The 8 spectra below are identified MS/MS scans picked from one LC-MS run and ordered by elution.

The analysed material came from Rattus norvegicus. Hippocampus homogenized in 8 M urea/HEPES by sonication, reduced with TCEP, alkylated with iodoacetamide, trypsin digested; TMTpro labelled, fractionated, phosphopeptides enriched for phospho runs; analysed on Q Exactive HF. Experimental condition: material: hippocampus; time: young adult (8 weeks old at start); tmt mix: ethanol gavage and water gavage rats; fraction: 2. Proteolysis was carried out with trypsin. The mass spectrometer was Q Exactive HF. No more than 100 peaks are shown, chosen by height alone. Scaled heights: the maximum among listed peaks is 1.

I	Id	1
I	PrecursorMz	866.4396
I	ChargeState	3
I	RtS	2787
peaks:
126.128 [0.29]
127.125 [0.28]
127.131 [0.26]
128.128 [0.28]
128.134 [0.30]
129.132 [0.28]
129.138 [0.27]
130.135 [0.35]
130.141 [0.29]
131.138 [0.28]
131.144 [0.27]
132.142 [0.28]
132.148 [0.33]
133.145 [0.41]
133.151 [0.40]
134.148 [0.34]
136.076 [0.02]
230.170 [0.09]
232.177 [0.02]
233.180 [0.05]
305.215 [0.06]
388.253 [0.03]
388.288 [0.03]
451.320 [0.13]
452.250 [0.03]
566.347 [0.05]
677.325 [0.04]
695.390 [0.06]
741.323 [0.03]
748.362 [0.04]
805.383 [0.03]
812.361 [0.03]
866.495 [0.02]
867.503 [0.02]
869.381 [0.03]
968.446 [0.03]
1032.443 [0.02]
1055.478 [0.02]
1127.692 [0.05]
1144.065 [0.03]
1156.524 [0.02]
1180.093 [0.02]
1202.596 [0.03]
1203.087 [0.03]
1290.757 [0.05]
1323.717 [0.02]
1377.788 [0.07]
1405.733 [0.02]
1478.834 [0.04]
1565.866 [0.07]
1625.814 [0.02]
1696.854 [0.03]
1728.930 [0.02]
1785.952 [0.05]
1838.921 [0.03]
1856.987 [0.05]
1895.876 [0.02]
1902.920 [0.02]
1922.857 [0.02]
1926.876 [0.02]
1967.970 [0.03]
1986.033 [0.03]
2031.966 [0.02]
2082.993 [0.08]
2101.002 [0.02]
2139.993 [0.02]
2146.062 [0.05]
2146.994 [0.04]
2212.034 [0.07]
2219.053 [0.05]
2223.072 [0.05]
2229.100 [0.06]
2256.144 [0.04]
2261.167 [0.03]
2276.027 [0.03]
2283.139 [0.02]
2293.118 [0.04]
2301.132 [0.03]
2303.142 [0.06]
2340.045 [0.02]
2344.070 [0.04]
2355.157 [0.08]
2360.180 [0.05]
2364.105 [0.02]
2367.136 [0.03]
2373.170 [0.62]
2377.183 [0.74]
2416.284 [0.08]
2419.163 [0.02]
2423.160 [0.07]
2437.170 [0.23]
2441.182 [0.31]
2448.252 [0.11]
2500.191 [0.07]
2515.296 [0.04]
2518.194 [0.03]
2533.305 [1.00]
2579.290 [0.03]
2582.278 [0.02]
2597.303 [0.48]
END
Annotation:
m/z 451.320: y1
m/z 566.347: y2
m/z 695.390: y3
m/z 1127.692: y4
m/z 1290.757: y5
m/z 1377.788: y6
m/z 1478.834: y7
m/z 1565.866: y8
m/z 1728.930: y9
m/z 1785.952: y10
m/z 1856.987: y11
m/z 1986.033: y12
m/z 2146.062: y13
m/z 452.250: b1
m/z 741.323: b3
m/z 812.361: b4
m/z 869.381: b5
m/z 1032.443: b6
m/z 1902.920: b11
m/z 2031.966: b12
m/z 2146.994: b13
m/z 677.325: b3-CH4SO
m/z 748.362: b4-CH4SO
m/z 805.383: b5-CH4SO
m/z 968.446: b6-CH4SO
m/z 1055.478: b7-CH4SO
m/z 1156.524: b8-CH4SO
m/z 1838.921: b11-CH4SO
m/z 1967.970: b12-CH4SO
m/z 2082.993: b13-CH4SO
m/z 2597.303: p
m/z 136.076: imm. Y
m/z 305.215: intact tag
m/z 126.128: tag reporter
m/z 127.125: tag reporter
m/z 127.131: tag reporter
m/z 128.128: tag reporter
m/z 128.134: tag reporter
m/z 129.132: tag reporter
m/z 129.138: tag reporter
m/z 130.135: tag reporter
m/z 130.141: tag reporter
m/z 131.138: tag reporter
m/z 131.144: tag reporter
m/z 132.142: tag reporter
m/z 132.148: tag reporter
m/z 133.145: tag reporter
m/z 133.151: tag reporter
m/z 134.148: tag reporter
Candidate: [TMTpro]-M[Oxidation]C[Carbamidomethyl]EAGYSTSYK[TMTpro]EDK[TMTpro] - 90%

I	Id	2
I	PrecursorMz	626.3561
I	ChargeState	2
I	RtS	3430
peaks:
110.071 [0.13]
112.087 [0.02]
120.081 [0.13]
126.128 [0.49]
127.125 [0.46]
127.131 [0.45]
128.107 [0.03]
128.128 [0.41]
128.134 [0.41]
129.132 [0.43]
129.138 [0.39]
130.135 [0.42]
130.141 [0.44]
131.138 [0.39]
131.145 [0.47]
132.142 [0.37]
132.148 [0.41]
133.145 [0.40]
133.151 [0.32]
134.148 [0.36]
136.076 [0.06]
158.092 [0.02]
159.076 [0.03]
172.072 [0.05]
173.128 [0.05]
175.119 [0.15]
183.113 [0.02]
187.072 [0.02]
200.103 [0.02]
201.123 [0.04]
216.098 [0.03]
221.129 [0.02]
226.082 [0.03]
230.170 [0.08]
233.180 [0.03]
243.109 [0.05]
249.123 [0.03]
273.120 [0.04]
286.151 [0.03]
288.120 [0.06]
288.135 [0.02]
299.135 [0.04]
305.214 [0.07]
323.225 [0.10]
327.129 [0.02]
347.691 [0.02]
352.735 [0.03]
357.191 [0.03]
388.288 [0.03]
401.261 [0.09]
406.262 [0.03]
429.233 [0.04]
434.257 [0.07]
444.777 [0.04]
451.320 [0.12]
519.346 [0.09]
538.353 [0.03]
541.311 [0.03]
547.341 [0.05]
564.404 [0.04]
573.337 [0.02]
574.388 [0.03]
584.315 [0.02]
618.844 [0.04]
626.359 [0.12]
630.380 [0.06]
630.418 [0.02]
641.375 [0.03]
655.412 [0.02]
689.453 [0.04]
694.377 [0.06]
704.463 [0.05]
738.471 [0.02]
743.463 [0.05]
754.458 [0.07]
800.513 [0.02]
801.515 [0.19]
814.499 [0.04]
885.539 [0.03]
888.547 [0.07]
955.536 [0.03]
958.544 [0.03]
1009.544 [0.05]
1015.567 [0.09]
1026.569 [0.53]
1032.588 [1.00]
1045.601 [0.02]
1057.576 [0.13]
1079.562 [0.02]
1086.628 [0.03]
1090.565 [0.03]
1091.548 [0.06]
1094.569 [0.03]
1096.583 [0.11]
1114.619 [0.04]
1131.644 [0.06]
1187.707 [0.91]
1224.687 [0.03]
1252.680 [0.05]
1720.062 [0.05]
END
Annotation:
m/z 175.119: y1
m/z 434.257: b1
m/z 547.341: b2
m/z 694.377: b3
m/z 158.092: y1-NH3
m/z 286.151: y2-NH3
m/z 357.191: y3-NH3
m/z 541.311: y5-NH3
m/z 641.375: y6-CH4SO
m/z 754.458: y7-CH4SO
m/z 630.380: b3-CH4SO
m/z 743.463: b4-CH4SO
m/z 814.499: b5-CH4SO
m/z 885.539: b6-CH4SO
m/z 406.262: a1
m/z 519.346: a2
m/z 626.359: p(2+)
m/z 112.087: imm. R-NH3
m/z 305.214: intact tag
m/z 126.128: tag reporter
m/z 127.125: tag reporter
m/z 127.131: tag reporter
m/z 128.128: tag reporter
m/z 128.134: tag reporter
m/z 129.132: tag reporter
m/z 129.138: tag reporter
m/z 130.135: tag reporter
m/z 130.141: tag reporter
m/z 131.138: tag reporter
m/z 131.145: tag reporter
m/z 132.142: tag reporter
m/z 132.148: tag reporter
m/z 133.145: tag reporter
m/z 133.151: tag reporter
m/z 134.148: tag reporter
Candidate: [TMTpro]-EIM[Oxidation]IAAQR - 90%

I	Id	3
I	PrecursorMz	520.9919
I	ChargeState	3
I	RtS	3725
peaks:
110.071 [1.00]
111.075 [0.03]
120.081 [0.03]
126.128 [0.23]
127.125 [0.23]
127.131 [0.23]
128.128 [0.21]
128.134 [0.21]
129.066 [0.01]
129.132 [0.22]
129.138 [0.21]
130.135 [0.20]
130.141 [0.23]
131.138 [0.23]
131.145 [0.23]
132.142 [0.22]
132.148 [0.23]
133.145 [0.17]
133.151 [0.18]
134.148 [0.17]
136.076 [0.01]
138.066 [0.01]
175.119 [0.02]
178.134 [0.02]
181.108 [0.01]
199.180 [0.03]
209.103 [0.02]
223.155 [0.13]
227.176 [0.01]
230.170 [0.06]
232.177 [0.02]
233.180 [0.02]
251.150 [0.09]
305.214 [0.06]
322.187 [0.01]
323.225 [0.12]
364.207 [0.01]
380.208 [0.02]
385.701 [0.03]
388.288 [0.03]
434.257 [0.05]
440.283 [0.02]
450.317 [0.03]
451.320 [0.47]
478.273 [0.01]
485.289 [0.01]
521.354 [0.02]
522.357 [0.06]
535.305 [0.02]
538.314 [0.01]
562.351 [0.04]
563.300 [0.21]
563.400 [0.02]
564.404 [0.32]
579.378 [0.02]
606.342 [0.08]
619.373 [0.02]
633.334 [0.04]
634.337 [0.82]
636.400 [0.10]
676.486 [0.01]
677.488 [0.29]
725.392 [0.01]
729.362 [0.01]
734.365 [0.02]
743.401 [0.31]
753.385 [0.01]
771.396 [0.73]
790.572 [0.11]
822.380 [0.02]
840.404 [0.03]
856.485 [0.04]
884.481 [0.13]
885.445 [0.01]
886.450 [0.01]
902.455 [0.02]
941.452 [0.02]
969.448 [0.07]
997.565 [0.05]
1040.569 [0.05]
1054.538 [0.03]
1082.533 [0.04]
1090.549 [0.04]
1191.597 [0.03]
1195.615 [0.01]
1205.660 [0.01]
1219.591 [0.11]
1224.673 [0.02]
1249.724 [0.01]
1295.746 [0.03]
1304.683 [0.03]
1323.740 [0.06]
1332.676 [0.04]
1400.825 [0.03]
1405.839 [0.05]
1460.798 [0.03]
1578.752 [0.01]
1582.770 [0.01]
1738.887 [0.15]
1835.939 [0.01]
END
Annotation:
m/z 451.320: y1
m/z 564.404: y2
m/z 677.488: y3
m/z 790.572: y4
m/z 434.257: b1
m/z 563.300: b2
m/z 634.337: b3
m/z 771.396: b4
m/z 884.481: b5
m/z 997.565: b6
m/z 753.385: b4-H2O
m/z 535.305: a2
m/z 606.342: a3
m/z 743.401: a4
m/z 856.485: a5
m/z 181.108: int(AH-CO)
m/z 199.180: int(LL-CO)
m/z 209.103: int(AH)
m/z 223.155: int(HL-CO)
m/z 227.176: int(LL)
m/z 251.150: int(HL)
m/z 322.187: int(AHL)
m/z 110.071: imm. H
m/z 305.214: intact tag
m/z 126.128: tag reporter
m/z 127.125: tag reporter
m/z 127.131: tag reporter
m/z 128.128: tag reporter
m/z 128.134: tag reporter
m/z 129.132: tag reporter
m/z 129.138: tag reporter
m/z 130.135: tag reporter
m/z 130.141: tag reporter
m/z 131.138: tag reporter
m/z 131.145: tag reporter
m/z 132.142: tag reporter
m/z 132.148: tag reporter
m/z 133.145: tag reporter
m/z 133.151: tag reporter
m/z 134.148: tag reporter
m/z 111.075: imm. H iso1
Candidate: [TMTpro]-EEAHLLLK[TMTpro] - 99%

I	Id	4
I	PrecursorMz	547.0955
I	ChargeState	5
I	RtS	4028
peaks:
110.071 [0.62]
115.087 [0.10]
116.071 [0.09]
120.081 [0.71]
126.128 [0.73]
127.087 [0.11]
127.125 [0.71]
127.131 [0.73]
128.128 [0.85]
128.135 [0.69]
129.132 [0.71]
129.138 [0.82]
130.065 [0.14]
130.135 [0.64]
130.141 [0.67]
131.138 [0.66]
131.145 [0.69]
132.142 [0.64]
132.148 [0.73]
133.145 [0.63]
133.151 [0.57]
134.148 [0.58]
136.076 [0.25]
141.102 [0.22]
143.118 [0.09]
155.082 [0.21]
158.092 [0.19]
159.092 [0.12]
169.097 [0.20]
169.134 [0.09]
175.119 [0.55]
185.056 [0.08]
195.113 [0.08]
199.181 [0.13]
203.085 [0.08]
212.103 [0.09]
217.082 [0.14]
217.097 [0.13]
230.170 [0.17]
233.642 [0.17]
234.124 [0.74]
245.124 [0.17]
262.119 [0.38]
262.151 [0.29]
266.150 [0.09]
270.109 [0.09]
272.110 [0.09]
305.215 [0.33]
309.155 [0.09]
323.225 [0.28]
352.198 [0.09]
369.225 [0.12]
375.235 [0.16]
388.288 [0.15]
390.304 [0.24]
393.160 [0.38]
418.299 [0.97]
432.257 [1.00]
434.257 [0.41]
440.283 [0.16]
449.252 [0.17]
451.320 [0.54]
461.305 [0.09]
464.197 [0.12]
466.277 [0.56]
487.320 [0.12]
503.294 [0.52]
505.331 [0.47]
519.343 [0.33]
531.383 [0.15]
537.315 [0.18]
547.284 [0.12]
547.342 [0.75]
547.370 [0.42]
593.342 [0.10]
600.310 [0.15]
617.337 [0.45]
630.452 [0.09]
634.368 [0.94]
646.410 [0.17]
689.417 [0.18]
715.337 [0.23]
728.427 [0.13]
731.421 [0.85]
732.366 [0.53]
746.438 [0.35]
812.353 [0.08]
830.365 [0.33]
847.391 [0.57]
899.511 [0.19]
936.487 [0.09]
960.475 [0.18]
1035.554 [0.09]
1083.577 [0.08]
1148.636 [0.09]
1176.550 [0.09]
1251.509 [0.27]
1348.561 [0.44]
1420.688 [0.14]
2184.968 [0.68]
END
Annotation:
m/z 175.119: y1
m/z 369.225: y3
m/z 466.277: y4
m/z 233.642: y4(2+)
m/z 537.315: y5
m/z 634.368: y6
m/z 731.421: y7
m/z 899.511: y9
m/z 418.299: b1
m/z 505.331: b2
m/z 689.417: b4
m/z 746.438: b5
m/z 158.092: y1-NH3
m/z 352.198: y3-NH3
m/z 449.252: y4-NH3
m/z 617.337: y6-NH3
m/z 487.320: b2-H2O
m/z 728.427: b5-H2O
m/z 1083.577: b10-H2O
m/z 390.304: a1
m/z 212.103: int(GPG)
m/z 266.150: int(PAP)
m/z 309.155: int(PGPG)
m/z 305.215: intact tag
m/z 126.128: tag reporter
m/z 127.125: tag reporter
m/z 127.131: tag reporter
m/z 128.128: tag reporter
m/z 128.135: tag reporter
m/z 129.132: tag reporter
m/z 129.138: tag reporter
m/z 130.135: tag reporter
m/z 130.141: tag reporter
m/z 131.138: tag reporter
m/z 131.145: tag reporter
m/z 132.142: tag reporter
m/z 132.148: tag reporter
m/z 133.145: tag reporter
m/z 133.151: tag reporter
m/z 134.148: tag reporter
Candidate: [TMTpro]-ISPSGPGGSGPAPGPGPASPAPPAPPPR - 90%

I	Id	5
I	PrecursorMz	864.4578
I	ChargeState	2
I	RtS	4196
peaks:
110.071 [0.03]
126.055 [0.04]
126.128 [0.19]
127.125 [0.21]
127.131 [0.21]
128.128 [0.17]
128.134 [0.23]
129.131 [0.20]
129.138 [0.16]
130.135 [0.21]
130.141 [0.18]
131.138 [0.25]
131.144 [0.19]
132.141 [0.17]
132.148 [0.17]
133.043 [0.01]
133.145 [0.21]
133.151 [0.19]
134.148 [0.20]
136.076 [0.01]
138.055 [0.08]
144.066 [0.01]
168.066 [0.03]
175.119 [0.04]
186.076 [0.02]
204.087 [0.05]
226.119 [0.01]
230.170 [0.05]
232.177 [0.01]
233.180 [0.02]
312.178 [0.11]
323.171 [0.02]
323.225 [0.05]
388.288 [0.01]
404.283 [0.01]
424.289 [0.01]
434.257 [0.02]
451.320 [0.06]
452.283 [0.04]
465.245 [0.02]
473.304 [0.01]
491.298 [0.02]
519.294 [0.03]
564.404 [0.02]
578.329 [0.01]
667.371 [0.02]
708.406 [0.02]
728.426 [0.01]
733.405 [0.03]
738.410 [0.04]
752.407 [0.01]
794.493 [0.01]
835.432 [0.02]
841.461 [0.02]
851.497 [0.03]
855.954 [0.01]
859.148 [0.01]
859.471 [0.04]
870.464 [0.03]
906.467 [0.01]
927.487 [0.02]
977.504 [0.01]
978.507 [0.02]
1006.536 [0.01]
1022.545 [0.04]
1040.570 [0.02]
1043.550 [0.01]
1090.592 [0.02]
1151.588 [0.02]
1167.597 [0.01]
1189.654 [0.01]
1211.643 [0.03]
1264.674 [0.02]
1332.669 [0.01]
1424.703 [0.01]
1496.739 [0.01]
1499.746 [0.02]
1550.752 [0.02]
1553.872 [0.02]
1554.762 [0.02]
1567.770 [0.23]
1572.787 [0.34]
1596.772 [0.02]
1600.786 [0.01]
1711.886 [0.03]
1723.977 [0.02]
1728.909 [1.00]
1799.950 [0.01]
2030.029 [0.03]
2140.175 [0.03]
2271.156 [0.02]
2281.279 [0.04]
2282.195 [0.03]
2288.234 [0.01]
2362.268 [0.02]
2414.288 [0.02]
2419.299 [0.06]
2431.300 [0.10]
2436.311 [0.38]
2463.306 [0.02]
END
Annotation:
m/z 175.119: y1
m/z 465.245: b1
m/z 578.329: b2
m/z 835.432: b4
m/z 906.467: b5
m/z 977.504: b6
m/z 1090.592: b7
m/z 1189.654: b8
m/z 733.405: y6-H2O
m/z 133.043: imm. C(cam)
m/z 136.076: imm. Y
m/z 126.128: tag reporter
m/z 127.125: tag reporter
m/z 127.131: tag reporter
m/z 128.128: tag reporter
m/z 128.134: tag reporter
m/z 129.131: tag reporter
m/z 129.138: tag reporter
m/z 130.135: tag reporter
m/z 130.141: tag reporter
m/z 131.138: tag reporter
m/z 131.144: tag reporter
m/z 132.141: tag reporter
m/z 132.148: tag reporter
m/z 133.145: tag reporter
m/z 133.151: tag reporter
m/z 134.148: tag reporter
Candidate: [TMTpro]-C[Carbamidomethyl]LEQAALVNYSR - 90%

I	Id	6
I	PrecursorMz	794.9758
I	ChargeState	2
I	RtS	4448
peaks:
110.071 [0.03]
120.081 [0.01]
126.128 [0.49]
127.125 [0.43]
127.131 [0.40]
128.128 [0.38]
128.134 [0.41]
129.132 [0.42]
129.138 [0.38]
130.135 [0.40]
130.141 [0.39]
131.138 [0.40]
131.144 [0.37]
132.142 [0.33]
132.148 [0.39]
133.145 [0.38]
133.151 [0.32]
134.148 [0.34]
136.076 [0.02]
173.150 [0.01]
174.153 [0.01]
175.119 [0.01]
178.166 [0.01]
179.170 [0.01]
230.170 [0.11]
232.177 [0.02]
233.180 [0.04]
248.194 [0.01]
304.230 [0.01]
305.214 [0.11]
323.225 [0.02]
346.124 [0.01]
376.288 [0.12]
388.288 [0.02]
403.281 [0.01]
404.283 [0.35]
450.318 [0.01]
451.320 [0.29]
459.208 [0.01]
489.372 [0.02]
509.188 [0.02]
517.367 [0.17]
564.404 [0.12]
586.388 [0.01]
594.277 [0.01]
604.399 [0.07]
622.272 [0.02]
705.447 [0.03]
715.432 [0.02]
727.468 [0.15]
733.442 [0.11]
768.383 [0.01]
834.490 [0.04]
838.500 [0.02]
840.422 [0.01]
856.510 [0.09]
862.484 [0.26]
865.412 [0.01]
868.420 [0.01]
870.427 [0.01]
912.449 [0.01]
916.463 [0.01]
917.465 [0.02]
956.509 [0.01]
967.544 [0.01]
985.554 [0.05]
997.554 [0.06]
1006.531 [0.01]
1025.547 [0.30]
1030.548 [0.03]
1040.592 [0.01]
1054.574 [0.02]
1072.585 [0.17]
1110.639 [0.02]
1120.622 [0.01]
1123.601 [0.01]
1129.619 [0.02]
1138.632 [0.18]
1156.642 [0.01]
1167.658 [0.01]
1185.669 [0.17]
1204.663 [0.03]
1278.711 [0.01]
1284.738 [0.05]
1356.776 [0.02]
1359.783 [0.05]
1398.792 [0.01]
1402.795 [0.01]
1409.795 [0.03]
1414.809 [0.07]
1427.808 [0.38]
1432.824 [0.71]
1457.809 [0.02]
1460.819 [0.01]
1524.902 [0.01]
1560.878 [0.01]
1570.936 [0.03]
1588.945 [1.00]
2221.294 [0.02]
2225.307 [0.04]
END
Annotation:
m/z 451.320: y1
m/z 564.404: y2
m/z 727.468: y3
m/z 856.510: y4
m/z 985.554: y5
m/z 1072.585: y6
m/z 1185.669: y7
m/z 404.283: b1
m/z 517.367: b2
m/z 604.399: b3
m/z 733.442: b4
m/z 862.484: b5
m/z 1025.547: b6
m/z 1138.632: b7
m/z 838.500: y4-H2O
m/z 967.544: y5-H2O
m/z 1054.574: y6-H2O
m/z 1167.658: y7-H2O
m/z 586.388: b3-H2O
m/z 715.432: b4-H2O
m/z 1120.622: b7-H2O
m/z 376.288: a1
m/z 489.372: a2
m/z 705.447: a4
m/z 834.490: a5
m/z 997.554: a6
m/z 1110.639: a7
m/z 1588.945: p
m/z 346.124: int(SEE)
m/z 459.208: int(ISEE)
m/z 509.188: int(SEEY)
m/z 136.076: imm. Y
m/z 305.214: intact tag
m/z 126.128: tag reporter
m/z 127.125: tag reporter
m/z 127.131: tag reporter
m/z 128.128: tag reporter
m/z 128.134: tag reporter
m/z 129.132: tag reporter
m/z 129.138: tag reporter
m/z 130.135: tag reporter
m/z 130.141: tag reporter
m/z 131.138: tag reporter
m/z 131.144: tag reporter
m/z 132.142: tag reporter
m/z 132.148: tag reporter
m/z 133.145: tag reporter
m/z 133.151: tag reporter
m/z 134.148: tag reporter
Candidate: [TMTpro]-VISEEYIK[TMTpro] - 99%

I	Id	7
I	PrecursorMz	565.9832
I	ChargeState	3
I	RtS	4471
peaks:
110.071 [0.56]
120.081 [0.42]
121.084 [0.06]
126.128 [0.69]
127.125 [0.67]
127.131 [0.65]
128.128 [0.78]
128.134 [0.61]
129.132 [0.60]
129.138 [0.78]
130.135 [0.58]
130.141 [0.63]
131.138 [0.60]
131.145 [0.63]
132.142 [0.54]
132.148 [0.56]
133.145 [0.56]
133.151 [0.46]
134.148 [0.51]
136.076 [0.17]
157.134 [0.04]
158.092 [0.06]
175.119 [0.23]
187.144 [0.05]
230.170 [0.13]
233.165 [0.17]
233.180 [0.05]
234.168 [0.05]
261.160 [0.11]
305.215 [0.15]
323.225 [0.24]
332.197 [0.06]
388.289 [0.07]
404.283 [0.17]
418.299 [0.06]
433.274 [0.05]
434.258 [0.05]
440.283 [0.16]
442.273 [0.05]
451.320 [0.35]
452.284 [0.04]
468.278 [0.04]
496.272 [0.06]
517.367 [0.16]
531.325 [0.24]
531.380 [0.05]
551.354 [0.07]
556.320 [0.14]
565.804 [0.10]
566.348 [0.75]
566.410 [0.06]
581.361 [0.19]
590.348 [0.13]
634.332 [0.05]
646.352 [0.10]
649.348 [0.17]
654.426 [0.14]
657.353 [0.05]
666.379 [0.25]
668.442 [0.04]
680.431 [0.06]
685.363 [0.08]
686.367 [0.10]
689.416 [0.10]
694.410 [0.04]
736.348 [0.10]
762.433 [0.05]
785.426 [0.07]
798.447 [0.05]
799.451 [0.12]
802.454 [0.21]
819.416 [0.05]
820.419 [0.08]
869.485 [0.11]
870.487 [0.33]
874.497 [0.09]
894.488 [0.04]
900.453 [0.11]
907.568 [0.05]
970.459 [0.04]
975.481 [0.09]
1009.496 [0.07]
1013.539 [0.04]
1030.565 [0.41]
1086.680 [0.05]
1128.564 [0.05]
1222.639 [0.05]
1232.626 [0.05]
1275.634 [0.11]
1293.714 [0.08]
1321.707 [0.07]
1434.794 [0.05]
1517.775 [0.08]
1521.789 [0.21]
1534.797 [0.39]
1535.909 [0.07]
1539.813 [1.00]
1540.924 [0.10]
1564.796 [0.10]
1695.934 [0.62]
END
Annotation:
m/z 175.119: y1
m/z 531.325: y5
m/z 646.352: y6
m/z 802.454: y7
m/z 1030.565: y9
m/z 404.283: b1
m/z 551.354: b2
m/z 666.379: b3
m/z 894.488: b5
m/z 1222.639: b8
m/z 1321.707: b9
m/z 1434.794: b10
m/z 158.092: y1-NH3
m/z 785.426: y7-NH3
m/z 900.453: y8-NH3
m/z 1013.539: y9-NH3
m/z 1128.564: y10-NH3
m/z 1275.634: y11-NH3
m/z 1293.714: a9
m/z 1695.934: p
m/z 120.081: imm. F
m/z 305.215: intact tag
m/z 126.128: tag reporter
m/z 127.125: tag reporter
m/z 127.131: tag reporter
m/z 128.128: tag reporter
m/z 128.134: tag reporter
m/z 129.132: tag reporter
m/z 129.138: tag reporter
m/z 130.135: tag reporter
m/z 130.141: tag reporter
m/z 131.138: tag reporter
m/z 131.145: tag reporter
m/z 132.142: tag reporter
m/z 132.148: tag reporter
m/z 133.145: tag reporter
m/z 133.151: tag reporter
m/z 134.148: tag reporter
m/z 121.084: imm. F iso1
Candidate: [TMTpro]-VFDIDRDGVLSR - 99%

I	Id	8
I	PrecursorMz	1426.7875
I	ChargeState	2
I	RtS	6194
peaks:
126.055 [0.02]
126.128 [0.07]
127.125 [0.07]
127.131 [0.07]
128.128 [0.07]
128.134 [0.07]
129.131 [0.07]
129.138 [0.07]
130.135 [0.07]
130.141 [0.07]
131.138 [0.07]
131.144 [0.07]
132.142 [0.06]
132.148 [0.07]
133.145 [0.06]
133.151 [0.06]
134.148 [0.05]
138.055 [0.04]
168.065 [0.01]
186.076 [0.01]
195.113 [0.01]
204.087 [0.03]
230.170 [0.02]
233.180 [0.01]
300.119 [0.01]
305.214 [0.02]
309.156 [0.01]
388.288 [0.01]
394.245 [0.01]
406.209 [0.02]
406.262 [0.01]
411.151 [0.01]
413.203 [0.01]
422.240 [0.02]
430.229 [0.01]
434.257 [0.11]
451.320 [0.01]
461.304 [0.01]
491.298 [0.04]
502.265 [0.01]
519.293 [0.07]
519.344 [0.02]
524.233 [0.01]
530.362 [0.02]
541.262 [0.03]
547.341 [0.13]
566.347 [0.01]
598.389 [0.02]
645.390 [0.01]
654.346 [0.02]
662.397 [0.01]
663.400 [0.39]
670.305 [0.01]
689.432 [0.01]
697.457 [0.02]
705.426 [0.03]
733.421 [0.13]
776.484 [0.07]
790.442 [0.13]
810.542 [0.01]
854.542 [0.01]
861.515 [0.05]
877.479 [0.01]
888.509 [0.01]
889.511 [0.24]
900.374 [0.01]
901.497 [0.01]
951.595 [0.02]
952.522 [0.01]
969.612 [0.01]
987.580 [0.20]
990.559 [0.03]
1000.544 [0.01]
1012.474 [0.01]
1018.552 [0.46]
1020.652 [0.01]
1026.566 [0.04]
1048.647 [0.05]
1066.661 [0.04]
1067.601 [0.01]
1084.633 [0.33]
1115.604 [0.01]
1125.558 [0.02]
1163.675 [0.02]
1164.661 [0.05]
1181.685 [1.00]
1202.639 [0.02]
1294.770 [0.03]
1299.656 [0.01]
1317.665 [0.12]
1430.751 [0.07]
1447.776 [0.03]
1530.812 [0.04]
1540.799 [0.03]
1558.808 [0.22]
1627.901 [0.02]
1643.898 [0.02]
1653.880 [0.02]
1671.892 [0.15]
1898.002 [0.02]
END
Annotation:
m/z 566.347: y2
m/z 663.400: y3
m/z 776.484: y4
m/z 987.580: y6
m/z 1084.633: y7
m/z 1181.685: y8
m/z 1294.770: y9
m/z 434.257: b1
m/z 547.341: b2
m/z 733.421: b3
m/z 790.442: b4
m/z 889.511: b5
m/z 1018.552: b6
m/z 1115.604: b7
m/z 1202.639: b8
m/z 1317.665: b9
m/z 1430.751: b10
m/z 1558.808: b11
m/z 1671.892: b12
m/z 645.390: y3-H2O
m/z 1067.601: y7-NH3
m/z 1163.675: y8-H2O
m/z 1164.661: y8-NH3
m/z 1000.544: b6-H2O
m/z 1299.656: b9-H2O
m/z 1540.799: b11-H2O
m/z 1653.880: b12-H2O
m/z 406.262: a1
m/z 519.344: a2
m/z 705.426: a3
m/z 861.515: a5
m/z 990.559: a6
m/z 1530.812: a11
m/z 1643.898: a12
m/z 195.113: int(PP)
m/z 300.119: int(PSD)
m/z 309.156: int(PPN)
m/z 406.209: int(PPPN)
m/z 413.203: int(VEPS)
m/z 422.240: int(PPNL)
m/z 519.293: int(PPPNL)
m/z 530.362: int(PK[TMTpro])
m/z 541.262: int(PSDLQ)
m/z 654.346: int(PSDLQI)
m/z 854.542: int(PNLPK[TMTpro])
m/z 951.595: int(PPNLPK[TMTpro])
m/z 305.214: intact tag
m/z 126.128: tag reporter
m/z 127.125: tag reporter
m/z 127.131: tag reporter
m/z 128.128: tag reporter
m/z 128.134: tag reporter
m/z 129.131: tag reporter
m/z 129.138: tag reporter
m/z 130.135: tag reporter
m/z 130.141: tag reporter
m/z 131.138: tag reporter
m/z 131.144: tag reporter
m/z 132.142: tag reporter
m/z 132.148: tag reporter
m/z 133.145: tag reporter
m/z 133.151: tag reporter
m/z 134.148: tag reporter
Candidate: [TMTpro]-EIWGVEPSDLQIPPPNLPK[TMTpro]D - 99%